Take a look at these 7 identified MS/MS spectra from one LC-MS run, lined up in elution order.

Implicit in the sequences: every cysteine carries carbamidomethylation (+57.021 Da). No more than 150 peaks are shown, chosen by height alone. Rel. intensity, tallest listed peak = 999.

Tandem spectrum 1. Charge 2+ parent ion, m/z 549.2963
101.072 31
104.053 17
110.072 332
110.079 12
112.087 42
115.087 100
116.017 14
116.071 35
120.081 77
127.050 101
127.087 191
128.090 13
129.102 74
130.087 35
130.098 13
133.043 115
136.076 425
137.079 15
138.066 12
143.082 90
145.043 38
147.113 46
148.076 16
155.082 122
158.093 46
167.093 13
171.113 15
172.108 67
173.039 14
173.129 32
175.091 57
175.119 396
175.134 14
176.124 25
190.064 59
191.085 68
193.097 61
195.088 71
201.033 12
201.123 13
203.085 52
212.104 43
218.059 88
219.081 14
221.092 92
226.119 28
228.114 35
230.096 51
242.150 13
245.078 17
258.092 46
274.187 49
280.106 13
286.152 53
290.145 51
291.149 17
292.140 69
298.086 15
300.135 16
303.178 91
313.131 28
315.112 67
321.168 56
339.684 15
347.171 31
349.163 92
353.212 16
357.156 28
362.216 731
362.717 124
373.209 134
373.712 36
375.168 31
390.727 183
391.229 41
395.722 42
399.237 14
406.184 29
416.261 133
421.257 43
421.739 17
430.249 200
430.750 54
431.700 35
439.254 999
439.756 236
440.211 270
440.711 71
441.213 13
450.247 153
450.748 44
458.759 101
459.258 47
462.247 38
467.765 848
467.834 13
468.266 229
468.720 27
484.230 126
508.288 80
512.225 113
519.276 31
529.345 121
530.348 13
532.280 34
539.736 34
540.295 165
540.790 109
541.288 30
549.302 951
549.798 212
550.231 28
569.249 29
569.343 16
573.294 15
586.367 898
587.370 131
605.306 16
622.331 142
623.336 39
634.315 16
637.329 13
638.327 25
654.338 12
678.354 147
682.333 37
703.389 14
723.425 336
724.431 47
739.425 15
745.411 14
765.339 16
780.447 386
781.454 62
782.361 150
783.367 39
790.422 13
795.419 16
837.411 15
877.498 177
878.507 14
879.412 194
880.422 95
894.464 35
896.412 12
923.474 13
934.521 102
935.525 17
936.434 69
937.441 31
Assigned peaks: 175.119 [y1 +R], 303.178 [y2 +Q], 416.261 [y3 +L], 529.345 [y4 +L], 586.367 [y5 +G], 723.425 [y6 +H], 362.216 [y6²⁺], 780.447 [y7 +G], 390.727 [y7²⁺], 877.498 [y8 +P], 439.254 [y8²⁺], 934.521 [y9 +G], 467.765 [y9²⁺], 221.092 [b2 +YG], 375.168 [b4 +PG], 512.225 [b5 +H], 569.249 [b6 +G], 682.333 [b7 +L], 795.419 [b8 +L], 923.474 [b9 +Q], 158.093 [y1-NH3], 286.152 [y2-NH3], 399.237 [y3-NH3], 569.343 [y5-NH3], 300.135 [b3-H2O], 357.156 [b4-H2O], 193.097 [a2], 347.171 [a4], 484.230 [a5], 654.338 [a7], 540.295 [p-H2O²⁺], 127.087 [int(GP-CO)], 155.082 [int(GP)], 167.093 [int(GH-CO)], 171.113 [int(GL)], 195.088 [int(GH)], 212.104 [int(GPG)], 242.150 [int(LQ)], 292.140 [int(PGH)], 349.163 [int(GPGH)], 462.247 [int(PGHGL)], 101.072 [imm(Q)], 110.072 [imm(H)], 112.087 [imm(R-NH3)], 136.076 [imm(Y)], 128.090 [int(GP-CO) isotope], 137.079 [imm(Y) isotope], 176.124 [y1 isotope], 362.717 [y6²⁺ isotope], 391.229 [y7²⁺ isotope], 439.756 [y8²⁺ isotope], 468.266 [y9²⁺ isotope], 530.348 [y4 isotope], 587.370 [y5 isotope], 724.431 [y6 isotope], 781.454 [y7 isotope], 878.507 [y8 isotope], 935.525 [y9 isotope]
First choice: YGPGHGLLQR
Reliability: 99%
Molecular formula: C49H76N16O13
Share of listed intensity explained: 60%
Cleavages seen: 9 of 9
From protein: FRAS1-related extracellular matrix protein 2 (FREM2, Q5SZK8)
Measured neutral mass: 1096.578 Da
Probable second peptide in the scan: CGPCNSFVR (2+, m/z 548.74): 218.059 [b2], 274.187 [y2], 315.112 [b3], 421.257 [y3], 508.288 [y4], 622.331 [y5], 782.361 [y6], 879.412 [y7], 936.434 [y8]

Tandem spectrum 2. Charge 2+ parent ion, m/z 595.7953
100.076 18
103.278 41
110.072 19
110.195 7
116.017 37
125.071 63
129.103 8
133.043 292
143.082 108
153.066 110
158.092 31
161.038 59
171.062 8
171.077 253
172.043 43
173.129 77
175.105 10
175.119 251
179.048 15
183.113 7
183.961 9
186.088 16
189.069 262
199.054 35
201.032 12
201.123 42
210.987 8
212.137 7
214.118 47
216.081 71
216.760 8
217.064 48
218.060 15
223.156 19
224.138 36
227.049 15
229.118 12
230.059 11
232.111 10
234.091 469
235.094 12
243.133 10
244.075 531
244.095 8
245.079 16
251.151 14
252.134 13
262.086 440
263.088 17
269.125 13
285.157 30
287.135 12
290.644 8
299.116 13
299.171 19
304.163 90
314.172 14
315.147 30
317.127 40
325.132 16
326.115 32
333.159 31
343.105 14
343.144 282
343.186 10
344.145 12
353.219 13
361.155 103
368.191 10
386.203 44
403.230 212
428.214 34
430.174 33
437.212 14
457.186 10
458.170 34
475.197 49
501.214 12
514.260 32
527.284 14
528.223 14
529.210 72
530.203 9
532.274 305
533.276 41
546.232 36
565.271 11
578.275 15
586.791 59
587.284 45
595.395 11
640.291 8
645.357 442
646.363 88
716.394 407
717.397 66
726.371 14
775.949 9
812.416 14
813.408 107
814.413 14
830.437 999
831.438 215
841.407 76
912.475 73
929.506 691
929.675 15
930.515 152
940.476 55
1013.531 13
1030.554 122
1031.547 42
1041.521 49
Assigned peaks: 175.119 [y1 +R], 304.163 [y2 +E], 403.230 [y3 +V], 532.274 [y4 +E], 645.357 [y5 +L], 716.394 [y6 +A], 830.437 [y7 +N], 929.506 [y8 +V], 1030.554 [y9 +T], 262.086 [b2 +CT], 361.155 [b3 +V], 475.197 [b4 +N], 546.232 [b5 +A], 158.092 [y1-NH3], 287.135 [y2-NH3], 386.203 [y3-NH3], 514.260 [y4-H2O], 813.408 [y7-NH3], 912.475 [y8-NH3], 1013.531 [y9-NH3], 244.075 [b2-H2O], 343.144 [b3-H2O], 457.186 [b4-H2O], 458.170 [b4-NH3], 528.223 [b5-H2O], 529.210 [b5-NH3], 133.043 [a1], 234.091 [a2], 333.159 [a3], 586.791 [p-H2O²⁺], 587.284 [p-NH3²⁺], 173.129 [int(TV-CO)], 183.113 [int(TV-H2O)], 186.088 [int(NA)], 201.123 [int(TV)], 214.118 [int(VN)], 229.118 [int(EV)], 243.133 [int(LE)], 285.157 [int(VNA)], 299.171 [int(NAL)], 314.172 [int(ALE)], 428.214 [int(NALE)], 235.094 [a2 isotope], 245.079 [b2-H2O isotope], 263.088 [b2 isotope], 344.145 [b3-H2O isotope], 533.276 [y4 isotope], 646.363 [y5 isotope], 717.397 [y6 isotope], 814.413 [y7-NH3 isotope], 831.438 [y7 isotope], 930.515 [y8 isotope]
First choice: CTVNALEVER
Reliability: 99%
Molecular formula: C48H83N15O18S
Share of listed intensity explained: 78%
Cleavages seen: 9 of 9
Measured neutral mass: 1189.576 Da

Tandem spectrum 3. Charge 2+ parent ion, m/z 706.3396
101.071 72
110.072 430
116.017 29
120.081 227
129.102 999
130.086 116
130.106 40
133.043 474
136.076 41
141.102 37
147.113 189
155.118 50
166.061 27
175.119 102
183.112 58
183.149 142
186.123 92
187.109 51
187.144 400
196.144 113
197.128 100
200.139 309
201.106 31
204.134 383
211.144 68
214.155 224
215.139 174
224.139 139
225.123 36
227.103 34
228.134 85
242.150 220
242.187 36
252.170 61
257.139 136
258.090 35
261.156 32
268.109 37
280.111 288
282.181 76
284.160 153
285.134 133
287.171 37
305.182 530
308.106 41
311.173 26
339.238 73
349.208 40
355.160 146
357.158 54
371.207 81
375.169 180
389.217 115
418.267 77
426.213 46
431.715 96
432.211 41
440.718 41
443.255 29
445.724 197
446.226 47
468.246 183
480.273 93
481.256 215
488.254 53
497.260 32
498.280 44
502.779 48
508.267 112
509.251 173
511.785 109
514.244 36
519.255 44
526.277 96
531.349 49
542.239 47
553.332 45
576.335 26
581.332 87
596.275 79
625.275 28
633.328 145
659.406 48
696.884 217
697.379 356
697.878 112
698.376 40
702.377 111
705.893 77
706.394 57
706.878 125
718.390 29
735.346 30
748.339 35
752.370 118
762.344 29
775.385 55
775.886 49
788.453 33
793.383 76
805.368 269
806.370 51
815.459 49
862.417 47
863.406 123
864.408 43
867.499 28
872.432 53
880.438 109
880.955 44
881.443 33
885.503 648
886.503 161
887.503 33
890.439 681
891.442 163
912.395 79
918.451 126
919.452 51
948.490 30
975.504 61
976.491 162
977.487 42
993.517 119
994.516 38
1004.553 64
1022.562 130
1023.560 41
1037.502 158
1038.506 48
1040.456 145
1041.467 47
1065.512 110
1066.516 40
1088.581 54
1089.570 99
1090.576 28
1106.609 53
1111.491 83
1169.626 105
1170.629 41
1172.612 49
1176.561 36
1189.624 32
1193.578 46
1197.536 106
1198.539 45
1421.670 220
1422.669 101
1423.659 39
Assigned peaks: 147.113 [y1 +K], 349.208 [y3 +TT], 576.335 [y6 +GGL], 793.383 [y8 +CG], 890.439 [y9 +P], 445.724 [y9²⁺], 1037.502 [y10 +F], 519.255 [y10²⁺], 1197.536 [y11 +C], 215.139 [b2 +TL], 375.169 [b3 +C], 129.102 [y1-H2O], 130.086 [y1-NH3], 872.432 [y9-H2O], 197.128 [b2-H2O], 357.158 [b3-H2O], 187.144 [a2], 120.081 [imm(F)], 133.043 [imm(C(cam))], 130.106 [y1-H2O isotope], 446.226 [y9²⁺ isotope], 891.442 [y9 isotope], 1038.506 [y10 isotope], 1198.539 [y11 isotope]
First choice: TLCFPCGGGLTTK
Reliability: 99%
Molecular formula: C60H98N16O19S2
Share of listed intensity explained: 27%
Cleavages seen: 7 of 12
From protein: Signal peptide, CUB and EGF-like domain-containing protein 3 (SCUBE3, Q8IX30)
Measured neutral mass: 1410.665 Da
Probable second peptide in the scan: QLFHPEQLITGK (2+, m/z 705.89): 204.134 [y2], 242.150 [b2], 305.182 [y3], 389.217 [b3], 418.267 [y4], 526.277 [b4], 531.349 [y5], 659.406 [y6], 752.370 [b6], 788.453 [y7], 885.503 [y8], 993.517 [b8], 1022.562 [y9], 1169.626 [y10]

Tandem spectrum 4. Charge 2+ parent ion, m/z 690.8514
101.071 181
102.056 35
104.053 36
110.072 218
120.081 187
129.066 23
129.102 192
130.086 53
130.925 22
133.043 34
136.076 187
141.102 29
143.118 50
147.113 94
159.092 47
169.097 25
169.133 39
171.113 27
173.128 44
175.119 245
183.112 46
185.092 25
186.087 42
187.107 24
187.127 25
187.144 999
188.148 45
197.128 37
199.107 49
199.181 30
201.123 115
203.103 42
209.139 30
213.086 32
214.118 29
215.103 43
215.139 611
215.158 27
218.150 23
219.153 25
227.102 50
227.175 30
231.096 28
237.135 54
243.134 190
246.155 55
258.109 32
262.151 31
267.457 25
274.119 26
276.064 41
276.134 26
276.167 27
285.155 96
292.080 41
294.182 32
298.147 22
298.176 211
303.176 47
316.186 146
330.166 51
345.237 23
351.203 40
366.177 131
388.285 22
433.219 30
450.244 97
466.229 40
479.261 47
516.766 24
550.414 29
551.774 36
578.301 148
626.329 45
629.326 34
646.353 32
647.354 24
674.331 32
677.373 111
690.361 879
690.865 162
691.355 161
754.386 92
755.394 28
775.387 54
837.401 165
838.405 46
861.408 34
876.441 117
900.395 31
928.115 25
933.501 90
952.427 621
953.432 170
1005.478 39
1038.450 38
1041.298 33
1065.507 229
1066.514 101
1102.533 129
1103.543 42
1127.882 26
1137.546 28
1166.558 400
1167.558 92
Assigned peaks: 175.119 [y1 +R], 303.176 [y2 +Q], 450.244 [y3 +F], 578.301 [y4 +Q], 677.373 [y5 +V], 837.401 [y6 +C], 952.427 [y7 +D], 1065.507 [y8 +I], 1166.558 [y9 +T], 215.139 [b2 +TL], 316.186 [b3 +T], 433.219 [y3-NH3], 197.128 [b2-H2O], 298.176 [b3-H2O], 187.144 [a2], 276.064 [int(DC)], 276.134 [int(QF)], 330.166 [int(TID)], 101.071 [imm(Q)], 120.081 [imm(F)], 133.043 [imm(C(cam))], 188.148 [a2 isotope], 838.405 [y6 isotope], 953.432 [y7 isotope], 1066.514 [y8 isotope], 1167.558 [y9 isotope]
First choice: TLTIDCVQFQR
Reliability: 99%
Molecular formula: C59H97N17O19S
Share of listed intensity explained: 50%
Cleavages seen: 9 of 10
From protein: Carnitine O-palmitoyltransferase 2, mitochondrial (CPT2, P23786)
Measured neutral mass: 1379.688 Da

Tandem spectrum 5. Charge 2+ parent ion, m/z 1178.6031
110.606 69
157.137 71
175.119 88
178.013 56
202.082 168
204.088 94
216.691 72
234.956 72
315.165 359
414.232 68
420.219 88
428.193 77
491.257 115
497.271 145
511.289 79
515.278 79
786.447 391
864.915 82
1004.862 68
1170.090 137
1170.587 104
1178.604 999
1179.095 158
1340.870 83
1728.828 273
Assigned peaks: 175.119 [y1 +R], 420.219 [y4 +GTS], 491.257 [y5 +A], 1728.828 [y17], 864.915 [y17²⁺], 202.082 [b2 +SN], 315.165 [b3 +I], 414.232 [b4 +V], 515.278 [b5 +T], 497.271 [b5-H2O], 1170.090 [p-NH3²⁺], 1178.604 [p²⁺], 1170.587 [p-NH3²⁺ isotope]
First choice: SNIVTIGTDSAICHTPVVAGTSR
Reliability: 90%
Molecular formula: C98H166N30O35S
Share of listed intensity explained: 68%
Cleavages seen: 8 of 22
From protein: Extracellular matrix organizing protein FRAS1 (FRAS1, Q86XX4)
Measured neutral mass: 2355.192 Da

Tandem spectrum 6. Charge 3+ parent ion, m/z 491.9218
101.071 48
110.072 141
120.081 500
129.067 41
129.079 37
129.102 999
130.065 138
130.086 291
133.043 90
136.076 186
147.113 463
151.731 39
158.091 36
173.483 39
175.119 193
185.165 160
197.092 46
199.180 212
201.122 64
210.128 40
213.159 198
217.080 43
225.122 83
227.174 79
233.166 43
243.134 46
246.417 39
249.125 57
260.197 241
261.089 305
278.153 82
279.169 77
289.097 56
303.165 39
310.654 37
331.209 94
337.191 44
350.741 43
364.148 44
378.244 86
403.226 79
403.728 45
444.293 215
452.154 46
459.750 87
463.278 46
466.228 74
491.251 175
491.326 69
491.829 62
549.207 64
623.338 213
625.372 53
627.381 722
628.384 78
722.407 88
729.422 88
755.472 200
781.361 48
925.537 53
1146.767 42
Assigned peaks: 175.119 [y1 +R], 331.209 [y3 +VG], 444.293 [y4 +L], 729.422 [y7 +GDL], 925.537 [y9 +PV], 463.278 [y9²⁺], 129.067 [b2 +GA], 289.097 [b3 +C], 452.154 [b4 +Y], 549.207 [b5 +P], 158.091 [y1-NH3], 101.071 [a2], 133.043 [imm(C(cam))], 136.076 [imm(Y)]
First choice: GACYPPVGDLLVGR
Reliability: 99%
Molecular formula: C65H104N18O19S
Share of listed intensity explained: 16%
Cleavages seen: 8 of 13
From protein: Laminin subunit beta-3 (LAMB3, Q13751)
Measured neutral mass: 1472.744 Da

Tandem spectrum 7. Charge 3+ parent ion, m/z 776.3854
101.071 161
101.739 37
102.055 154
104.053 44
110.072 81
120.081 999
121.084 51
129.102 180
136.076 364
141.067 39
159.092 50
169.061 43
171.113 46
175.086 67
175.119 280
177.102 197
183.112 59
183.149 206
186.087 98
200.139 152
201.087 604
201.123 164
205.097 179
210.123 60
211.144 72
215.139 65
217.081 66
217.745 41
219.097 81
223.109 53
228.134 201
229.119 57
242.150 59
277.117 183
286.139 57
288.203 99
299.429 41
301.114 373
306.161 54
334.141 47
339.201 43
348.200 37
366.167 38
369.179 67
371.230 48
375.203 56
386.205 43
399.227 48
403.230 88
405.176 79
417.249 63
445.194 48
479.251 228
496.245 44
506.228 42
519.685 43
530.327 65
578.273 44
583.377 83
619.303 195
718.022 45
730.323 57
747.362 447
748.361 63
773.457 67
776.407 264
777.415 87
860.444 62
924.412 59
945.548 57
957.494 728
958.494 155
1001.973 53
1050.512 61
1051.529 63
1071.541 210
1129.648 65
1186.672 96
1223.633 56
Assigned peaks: 175.119 [y1 +R], 403.230 [y3 +VE], 619.303 [y5 +TD], 747.362 [y6 +Q], 860.444 [y7 +I], 957.494 [y8 +P], 479.251 [y8²⁺], 1071.541 [y9 +N], 186.087 [b2 +AN], 301.114 [b3 +D], 386.205 [y3-NH3], 1223.633 [y11-H2O], 169.061 [b2-NH3], 286.139 [int(LDG)], 339.201 [int(PIQ)], 445.194 [int(DITD)], 101.071 [imm(Q)], 102.055 [imm(E)], 748.361 [y6 isotope], 958.494 [y8 isotope]
First choice: ANDITDEVLDGLNPIQTDVER
Reliability: 90%
Molecular formula: C97H159N27O39
Share of listed intensity explained: 35%
Cleavages seen: 9 of 20
From protein: Laminin subunit alpha-3 (LAMA3, Q16787)
Measured neutral mass: 2326.134 Da

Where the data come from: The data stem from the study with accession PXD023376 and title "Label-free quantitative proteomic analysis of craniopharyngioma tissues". Biological source: Homo sapiens. Frozen tumor tissue digested with trypsin; label-free nanoLC-MS/MS on Ultimate 3000 RSLC with EASY-Spray C18 50 cm column coupled to Q Exactive Plus, data-dependent top-15 HCD acquisition. Sample conditions: material: tumor tissue; clinical group: adamantinomatous craniopharyngioma. Peptides were generated by digestion with trypsin. Acquisition details: instrument Q Exactive Plus, fragmentation HCD.